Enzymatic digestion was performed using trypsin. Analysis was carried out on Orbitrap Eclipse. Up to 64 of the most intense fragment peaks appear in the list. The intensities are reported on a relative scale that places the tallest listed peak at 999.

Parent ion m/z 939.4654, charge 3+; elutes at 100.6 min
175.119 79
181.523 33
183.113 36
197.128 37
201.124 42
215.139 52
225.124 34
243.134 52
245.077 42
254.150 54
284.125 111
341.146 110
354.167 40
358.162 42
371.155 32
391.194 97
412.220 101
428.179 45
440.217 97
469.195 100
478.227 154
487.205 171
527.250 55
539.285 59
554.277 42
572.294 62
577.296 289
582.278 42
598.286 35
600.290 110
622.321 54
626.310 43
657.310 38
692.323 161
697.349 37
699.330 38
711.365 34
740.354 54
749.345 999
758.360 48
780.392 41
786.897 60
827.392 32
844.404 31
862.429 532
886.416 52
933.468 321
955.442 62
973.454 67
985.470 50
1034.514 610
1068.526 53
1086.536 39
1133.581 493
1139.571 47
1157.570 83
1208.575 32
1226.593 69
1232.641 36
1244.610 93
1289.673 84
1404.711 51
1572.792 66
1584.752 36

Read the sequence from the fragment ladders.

A precursor at m/z 939.4654 with charge 3+ means a neutral mass of 2815.374 Da.

y fragments, read from the C-terminus, starting with one water and one proton (19.018):
y1 175.119: +156.101 = R
y3 391.194: +216.075 = perhaps D + T, or E + S (order unknown)
y4 478.227: +87.033 = S
y5 577.296: +99.069 = V
y6 692.323: +115.027 = D
y7 749.345: +57.022 = G
y8 862.429: +113.084 = L/I
y9 933.468: +71.039 = A
y10 1034.514: +101.046 = T
y11 1133.581: +99.067 = V
y12 1232.641: +99.060 = V
y13 1289.673: +57.032 = G
y14 1404.711: +115.038 = D
y16 1572.792: +168.081 = perhaps A + P (order unknown)
How far from the last y ion to MH+? 1243.59 = a gap of unknown composition

With a proton (1.007) as the starting point, the b ladder from the N-terminus reads:
b2 243.134: +242.127 = perhaps E + L/I, or K + N (order unknown)
b4 487.205: +244.071 = perhaps D + E, or M(+15.99) + P (order unknown)
b5 600.290: +113.085 = L/I
b6 657.310: +57.020 = G
b7 758.360: +101.050 = T
b8 886.416: +128.056 = Q
b9 973.454: +87.038 = S
b10 1086.536: +113.082 = L/I
b11 1157.570: +71.034 = A
b12 1244.610: +87.040 = S
b ion 1584.752: +340.142 = a gap of unknown composition

The steps fix {242.127}{244.071}LGTQSLAS{168.081}DGVVTALGDVS{216.075}R, where a mass stands for residues that they leave open. Any L could be I.

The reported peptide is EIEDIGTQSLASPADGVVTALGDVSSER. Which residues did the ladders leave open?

EI weighs 242.127, for the gap of 242.127.
ED weighs 244.070, for the gap of 244.071.
PA weighs 168.090, for the gap of 168.081.
SE weighs 216.075, for the gap of 216.075.
Whole peptide: calculated 2815.372 Da, measured 2815.374.

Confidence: confident, 99%
What each peak is: {"y7+": 749.345, "y10+": 1034.514, "y8+": 862.429, "y11+": 1133.581, "y9+": 933.468, "y5+": 577.296, "b4+": 487.205, "y6+": 692.323, "y4+": 478.227, "internal PAD": 284.125, "b5+": 600.290, "internal PADG": 341.146, "b4-H2O+": 469.195, "internal PADGV": 440.217, "y3+": 391.194, "b12+": 1244.610, "y13+": 1289.673, "b11+": 1157.570, "y1+": 175.119, "b12-H2O+": 1226.593, "b9+": 973.454, "y16+": 1572.792, "a5+": 572.294, "b9-H2O+": 955.442, "y16++": 786.897, "internal PADGVV": 539.285, "b7-H2O+": 740.354, "b10-H2O+": 1068.526, "a2+": 215.139, "b2+": 243.134, "b8+": 886.416, "y14+": 1404.711, "b7+": 758.360, "b11-H2O+": 1139.571, "b5-H2O+": 582.278, "internal ED": 245.077, "internal IED": 358.162, "internal SL": 201.124, "b3-H2O+": 354.167, "b10+": 1086.536, "b6+": 657.310, "internal SL-H2O": 183.113, "y12+": 1232.641, "b16+": 1584.752, "b2-H2O+": 225.124, "internal SPAD": 371.155}